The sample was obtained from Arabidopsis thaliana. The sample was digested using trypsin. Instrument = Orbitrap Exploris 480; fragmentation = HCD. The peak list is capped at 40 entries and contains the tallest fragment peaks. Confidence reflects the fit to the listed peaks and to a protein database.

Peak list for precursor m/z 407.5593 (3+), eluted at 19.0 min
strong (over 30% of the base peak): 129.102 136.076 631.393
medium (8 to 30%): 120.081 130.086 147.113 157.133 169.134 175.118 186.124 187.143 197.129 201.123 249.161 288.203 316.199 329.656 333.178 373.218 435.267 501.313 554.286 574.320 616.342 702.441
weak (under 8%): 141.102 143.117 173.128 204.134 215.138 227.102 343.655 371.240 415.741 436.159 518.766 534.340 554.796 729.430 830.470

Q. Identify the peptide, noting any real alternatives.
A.
#1 IYNTLDKPTR: confident, 99%

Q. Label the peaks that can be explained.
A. y1 at 175.118; y3 at 373.218; y4 at 501.313; y5 at 616.342; y6 at 729.430; y7 at 830.470; y7^2 at 415.741; y9^2 at 554.286; a2 at 249.161; imm(Y) at 136.076

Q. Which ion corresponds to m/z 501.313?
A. The m/z 501.313 peak is y4, meaning the last 4 residues (KPTR), charge 1+.

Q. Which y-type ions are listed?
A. y1, y3, y4, y5, y6, y7 and y9.